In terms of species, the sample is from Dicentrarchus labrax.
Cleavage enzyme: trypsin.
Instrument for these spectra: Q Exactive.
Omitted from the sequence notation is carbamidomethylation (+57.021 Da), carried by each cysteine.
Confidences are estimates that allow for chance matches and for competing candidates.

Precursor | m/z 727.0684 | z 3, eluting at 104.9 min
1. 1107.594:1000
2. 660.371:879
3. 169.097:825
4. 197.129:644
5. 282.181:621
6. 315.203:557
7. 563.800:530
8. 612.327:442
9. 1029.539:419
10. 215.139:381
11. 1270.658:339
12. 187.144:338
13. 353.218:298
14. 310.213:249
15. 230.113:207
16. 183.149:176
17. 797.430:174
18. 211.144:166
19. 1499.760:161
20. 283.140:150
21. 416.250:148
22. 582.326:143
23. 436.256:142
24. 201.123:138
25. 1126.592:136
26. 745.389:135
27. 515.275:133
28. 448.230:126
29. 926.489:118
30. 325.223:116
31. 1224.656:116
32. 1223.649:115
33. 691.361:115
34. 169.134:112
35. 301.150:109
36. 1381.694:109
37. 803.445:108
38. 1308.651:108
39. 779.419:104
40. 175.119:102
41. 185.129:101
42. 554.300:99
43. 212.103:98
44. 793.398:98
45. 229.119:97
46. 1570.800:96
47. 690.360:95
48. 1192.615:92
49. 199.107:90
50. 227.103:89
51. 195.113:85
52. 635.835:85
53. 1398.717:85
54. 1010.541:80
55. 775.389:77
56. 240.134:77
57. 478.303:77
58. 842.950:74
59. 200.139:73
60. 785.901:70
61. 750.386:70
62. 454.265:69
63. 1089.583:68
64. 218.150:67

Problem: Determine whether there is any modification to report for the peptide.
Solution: Modifications to report: none.

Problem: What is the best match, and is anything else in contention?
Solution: ITIPALATQYPNVHPFTPAK
Certainty: very strong, 99%

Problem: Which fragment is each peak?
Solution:
- y10, 1107.594
- y6, 660.371
- int. PA, 169.097
- b2-H2O, 197.129
- int. IPA, 282.181
- y3, 315.203
- b2, 215.139
- y11, 1270.658
- a2, 187.144
- int. PALA, 353.218
- b3-H2O, 310.213
- int. TQ, 230.113
- int. IP-CO, 183.149
- y7, 797.430
- int. IP, 211.144
- y13, 1499.760
- int. ATQ-H2O, 283.140
- y4, 416.250
- int. PALATQ, 582.326
- y2-NH3, 201.123
- int. PNVH, 448.230
- y17^2, 926.489
- int. ATQ, 301.150
- y12-NH3, 1381.694
- y7-H2O, 779.419
- int. AL, 185.129
- y10^2, 554.300
- int. PN, 212.103
- y14, 1570.800
- int. TP, 199.107
- y11^2, 635.835
- y12, 1398.717
- y9, 1010.541
- b5-H2O, 478.303
- y2-H2O, 200.139
- y14^2, 785.901
- y13^2, 750.386
- int. PALAT, 454.265
- y10-H2O, 1089.583
- y2, 218.150